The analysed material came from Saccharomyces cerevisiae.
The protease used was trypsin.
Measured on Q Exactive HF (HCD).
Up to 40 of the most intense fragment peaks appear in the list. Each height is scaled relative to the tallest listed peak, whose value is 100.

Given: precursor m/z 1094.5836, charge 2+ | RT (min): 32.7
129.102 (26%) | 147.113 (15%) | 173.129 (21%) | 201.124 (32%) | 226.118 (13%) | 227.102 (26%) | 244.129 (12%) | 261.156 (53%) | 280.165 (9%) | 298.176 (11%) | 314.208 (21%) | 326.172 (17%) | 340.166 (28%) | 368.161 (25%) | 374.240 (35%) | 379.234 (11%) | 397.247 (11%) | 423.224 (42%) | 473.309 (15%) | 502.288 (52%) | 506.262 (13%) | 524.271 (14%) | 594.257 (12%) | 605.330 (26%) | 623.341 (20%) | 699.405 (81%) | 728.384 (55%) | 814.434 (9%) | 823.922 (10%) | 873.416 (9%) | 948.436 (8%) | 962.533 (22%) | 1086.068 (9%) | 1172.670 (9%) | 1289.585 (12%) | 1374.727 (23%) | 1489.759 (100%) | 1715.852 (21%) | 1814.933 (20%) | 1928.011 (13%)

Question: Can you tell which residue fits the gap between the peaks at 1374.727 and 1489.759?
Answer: Measured gap 115.032 versus residue mass 115.027: a match to aspartate (D).

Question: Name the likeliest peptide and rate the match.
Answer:
  TVLLDYTRPISDDPEVINK - 99%

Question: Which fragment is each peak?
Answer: 147.113 = y1, 261.156 = y2, 374.240 = y3, 473.309 = y4, 699.405 = y6, 814.434 = y7, 823.922 = y14^2, 201.124 = b2, 314.208 = b3, 962.533 = b8, 1172.670 = b10, 1374.727 = b12, 1489.759 = b13, 1715.852 = b15, 1814.933 = b16, 1928.011 = b17, 129.102 = y1-18, 244.129 = y2-17, 173.129 = a2, 1086.068 = precursor-17^2, 227.102 = internal-PE, 280.165 = internal-PIS-18, 298.176 = internal-PIS, 326.172 = internal-PEV

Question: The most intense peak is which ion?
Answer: The peak at m/z 1489.759 is b13: the first 13 residues (TVLLDYTRPISDD), charge 1+.

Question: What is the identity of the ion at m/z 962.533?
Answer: The signal at m/z 962.533 corresponds to b8, namely the first 8 residues (TVLLDYTR), charge 1+.

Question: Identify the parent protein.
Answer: Nicotinamidase (PNC1, P53184), residues 183 to 201.

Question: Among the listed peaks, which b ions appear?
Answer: b2, b3, b8, b10, b12, b13, b15, b16 and b17.